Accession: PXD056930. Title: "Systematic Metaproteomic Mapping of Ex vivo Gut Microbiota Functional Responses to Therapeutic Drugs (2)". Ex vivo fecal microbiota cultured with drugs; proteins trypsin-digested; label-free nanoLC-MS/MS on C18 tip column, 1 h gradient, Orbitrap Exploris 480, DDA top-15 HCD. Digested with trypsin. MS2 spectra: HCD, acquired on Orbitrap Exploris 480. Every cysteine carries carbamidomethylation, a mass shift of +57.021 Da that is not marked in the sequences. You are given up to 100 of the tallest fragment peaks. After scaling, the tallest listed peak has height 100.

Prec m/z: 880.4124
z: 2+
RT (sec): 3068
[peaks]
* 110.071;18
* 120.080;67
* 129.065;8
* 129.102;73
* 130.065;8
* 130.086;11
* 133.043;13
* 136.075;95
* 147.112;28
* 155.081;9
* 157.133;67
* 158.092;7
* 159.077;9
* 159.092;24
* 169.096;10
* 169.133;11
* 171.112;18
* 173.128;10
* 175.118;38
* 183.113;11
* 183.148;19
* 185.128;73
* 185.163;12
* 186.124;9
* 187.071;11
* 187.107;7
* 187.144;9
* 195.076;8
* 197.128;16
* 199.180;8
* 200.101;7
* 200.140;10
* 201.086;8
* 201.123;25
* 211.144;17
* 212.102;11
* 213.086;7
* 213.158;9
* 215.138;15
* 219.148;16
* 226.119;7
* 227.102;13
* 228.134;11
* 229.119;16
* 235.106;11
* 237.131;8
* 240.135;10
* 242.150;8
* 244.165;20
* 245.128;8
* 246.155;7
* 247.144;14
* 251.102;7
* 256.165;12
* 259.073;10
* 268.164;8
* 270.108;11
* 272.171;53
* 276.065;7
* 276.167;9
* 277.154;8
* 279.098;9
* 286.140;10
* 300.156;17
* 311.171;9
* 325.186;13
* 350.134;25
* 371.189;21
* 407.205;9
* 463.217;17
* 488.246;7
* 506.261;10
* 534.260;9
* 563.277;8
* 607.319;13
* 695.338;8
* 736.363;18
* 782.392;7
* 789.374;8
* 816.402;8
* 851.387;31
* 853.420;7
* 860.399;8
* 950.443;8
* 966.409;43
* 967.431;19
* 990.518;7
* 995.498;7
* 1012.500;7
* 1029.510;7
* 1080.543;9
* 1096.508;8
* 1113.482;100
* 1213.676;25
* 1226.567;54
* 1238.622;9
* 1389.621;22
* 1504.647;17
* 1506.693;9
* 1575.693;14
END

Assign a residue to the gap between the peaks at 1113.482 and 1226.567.
For a gap of 113.085, the match is leucine or isoleucine (L/I), with residue mass 113.084.

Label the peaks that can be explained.
y1: 175.118
y2: 276.167
y3: 407.205
y5: 607.319
y6: 736.363
y7: 851.387
y8: 966.409
y9: 1113.482
y10: 1226.567
y11: 1389.621
y12: 1504.647
y13: 1575.693
b2: 185.128
b3: 256.165
b4: 371.189
b5: 534.260
y1-NH3: 158.092
a2: 157.133
a5: 506.261
int. AD-CO: 159.077
int. SL-CO: 173.128
int. SL-H2O: 183.113
int. AD: 187.071
int. SL: 201.123
int. DY-CO: 251.102
int. YL: 277.154
int. DY: 279.098
int. LAD: 300.156
int. ADY: 350.134
int. LADY: 463.217
imm. F: 120.080
imm. Y: 136.075

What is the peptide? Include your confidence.
  ALADYLFDDESLMTR: confident, 99%

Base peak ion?
That peak, m/z 1113.482, is y9: the last 9 residues (FDDESLMTR), charge 1+.

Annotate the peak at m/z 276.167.
m/z 276.167 is assigned as y2, that is, the last 2 residues (TR), charge 1+.

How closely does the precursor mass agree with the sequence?
Since the calculated m/z is 880.4140, the error works out to -1.8 ppm.